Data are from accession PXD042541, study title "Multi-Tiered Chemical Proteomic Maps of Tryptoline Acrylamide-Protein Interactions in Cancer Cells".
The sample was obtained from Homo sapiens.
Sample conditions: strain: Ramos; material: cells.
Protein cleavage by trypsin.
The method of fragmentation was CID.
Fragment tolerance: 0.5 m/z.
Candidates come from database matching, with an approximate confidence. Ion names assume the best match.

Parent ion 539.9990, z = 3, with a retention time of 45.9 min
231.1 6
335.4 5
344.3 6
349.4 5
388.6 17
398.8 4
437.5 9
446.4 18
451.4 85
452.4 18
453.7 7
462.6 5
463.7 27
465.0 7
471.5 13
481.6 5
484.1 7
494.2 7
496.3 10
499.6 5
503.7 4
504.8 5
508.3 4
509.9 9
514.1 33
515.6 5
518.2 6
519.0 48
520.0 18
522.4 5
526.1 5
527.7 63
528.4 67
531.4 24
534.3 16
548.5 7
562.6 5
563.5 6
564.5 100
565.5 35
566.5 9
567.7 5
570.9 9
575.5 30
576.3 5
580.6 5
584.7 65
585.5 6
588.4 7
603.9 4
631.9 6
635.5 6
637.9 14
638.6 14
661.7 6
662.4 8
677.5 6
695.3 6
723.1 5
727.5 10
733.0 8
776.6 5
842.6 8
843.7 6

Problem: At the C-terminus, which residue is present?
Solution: Lysine, i.e. K.

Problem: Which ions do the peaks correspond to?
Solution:
  451.4 y1
  564.5 y2
  727.5 y3
  842.6 y4
  637.9 y5++
  463.7 y6+++
  231.1 b2
  344.3 b3
  776.6 b4
  388.6 b4++
  446.4 b5++
  527.7 b6++
  584.7 b7++
  437.5 b5-H2O++
  519.0 b6-H2O++
  575.5 b7-H2O++
  534.3 precursor-H2O+++
  452.4 y1 M+1
  565.5 y2 M+1
  843.7 y4 M+1

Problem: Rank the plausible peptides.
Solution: {"TELK[TMTpro]DYLK[TMTpro]": "98%"}

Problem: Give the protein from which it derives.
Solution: Putative E3 ubiquitin-protein ligase UBR7 (UBR7, Q8N806), residues 381 to 388.

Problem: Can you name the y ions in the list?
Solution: y1, y2, y3, y4, y5 and y6.